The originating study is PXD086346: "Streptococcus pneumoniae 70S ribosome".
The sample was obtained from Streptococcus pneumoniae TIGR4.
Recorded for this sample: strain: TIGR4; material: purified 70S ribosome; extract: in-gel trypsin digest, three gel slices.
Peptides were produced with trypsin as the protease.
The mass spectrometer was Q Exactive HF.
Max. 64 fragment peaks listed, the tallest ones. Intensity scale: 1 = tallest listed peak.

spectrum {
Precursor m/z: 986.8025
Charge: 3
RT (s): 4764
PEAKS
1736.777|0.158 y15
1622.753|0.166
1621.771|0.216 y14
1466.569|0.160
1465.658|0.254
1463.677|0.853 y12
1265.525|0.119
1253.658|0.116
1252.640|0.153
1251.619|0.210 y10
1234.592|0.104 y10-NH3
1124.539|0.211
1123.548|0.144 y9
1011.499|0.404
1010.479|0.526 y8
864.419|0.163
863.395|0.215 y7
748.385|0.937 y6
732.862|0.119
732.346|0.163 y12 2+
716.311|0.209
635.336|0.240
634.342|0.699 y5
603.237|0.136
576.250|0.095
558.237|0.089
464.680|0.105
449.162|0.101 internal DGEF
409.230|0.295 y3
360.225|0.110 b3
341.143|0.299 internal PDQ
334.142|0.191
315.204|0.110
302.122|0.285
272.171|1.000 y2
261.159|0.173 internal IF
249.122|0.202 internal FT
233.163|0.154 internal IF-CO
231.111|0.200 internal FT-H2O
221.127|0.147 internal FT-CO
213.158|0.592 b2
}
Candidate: VIFTADGEFLEDGTPDQIFDNPQHPR
P(correct): 0.99
Modified residues: none
Explained intensity: 69%
Bonds covered: 13 of 25
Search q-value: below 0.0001
Protein: Amino acid ABC transporter, ATP-binding protein (SP_1242, A0A0H2UQ97)
Position in protein: 210-235
Protein's organism: Streptococcus pneumoniae
Precursor neutral mass: 2957.386 Da
Stretches of unproven order: V1-I2, T4-E11, G13-T14, P15-D16, P22-Q23, P25-R26